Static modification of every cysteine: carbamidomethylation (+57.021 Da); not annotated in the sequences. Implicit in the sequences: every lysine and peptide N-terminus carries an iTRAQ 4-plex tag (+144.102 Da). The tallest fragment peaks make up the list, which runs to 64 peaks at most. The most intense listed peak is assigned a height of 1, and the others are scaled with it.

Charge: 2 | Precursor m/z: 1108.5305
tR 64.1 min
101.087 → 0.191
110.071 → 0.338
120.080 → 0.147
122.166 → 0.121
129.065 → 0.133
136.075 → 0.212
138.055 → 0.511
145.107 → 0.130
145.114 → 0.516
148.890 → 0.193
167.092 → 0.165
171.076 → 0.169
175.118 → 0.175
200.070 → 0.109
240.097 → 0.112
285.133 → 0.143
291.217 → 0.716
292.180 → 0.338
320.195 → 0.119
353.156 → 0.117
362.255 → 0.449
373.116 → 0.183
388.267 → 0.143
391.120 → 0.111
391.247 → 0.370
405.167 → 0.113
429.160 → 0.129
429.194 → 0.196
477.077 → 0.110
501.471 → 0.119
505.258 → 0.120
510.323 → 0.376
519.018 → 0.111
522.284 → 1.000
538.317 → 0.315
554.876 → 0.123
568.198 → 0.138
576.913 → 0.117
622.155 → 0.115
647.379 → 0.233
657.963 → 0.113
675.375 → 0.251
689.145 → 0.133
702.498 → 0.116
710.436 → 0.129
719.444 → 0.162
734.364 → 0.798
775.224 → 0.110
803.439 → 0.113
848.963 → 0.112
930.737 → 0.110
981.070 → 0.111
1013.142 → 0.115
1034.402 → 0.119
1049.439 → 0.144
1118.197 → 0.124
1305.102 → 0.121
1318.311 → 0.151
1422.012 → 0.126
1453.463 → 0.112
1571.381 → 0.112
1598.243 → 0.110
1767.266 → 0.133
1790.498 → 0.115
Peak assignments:
mz,ion
291.217,y1 +K
362.255,y2 +A
522.284,y3 +C
734.364,y5 +PD
292.180,b1 +F
391.247,b2 +V
538.317,b3 +F
675.375,b4 +H
803.439,b5 +Q
505.258,y3-NH3
510.323,a3
647.379,a4
285.133,int(FH)
373.116,int(CPD)
110.071,H immonium
120.080,F immonium
136.075,Y immonium
Sequence: FVFHQEQVYCPDCAK
Posterior probability: 99%
Modified residues: only the fixed ones
Molecular formula: C94[13C]6H146N24[15N]2O27S2
Calculated monoisotopic mass: 2215.0434 Da
Mass error: +1.4 ppm
Share of listed intensity explained: 47%
Bonds covered: 9 of 14
Residues the ladder does not order: E6-C10, P11-D12

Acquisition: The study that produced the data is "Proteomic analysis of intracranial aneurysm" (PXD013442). Source organism: Homo sapiens. Cleavage enzyme: trypsin. Instrument and fragmentation method: LTQ Orbitrap, HCD.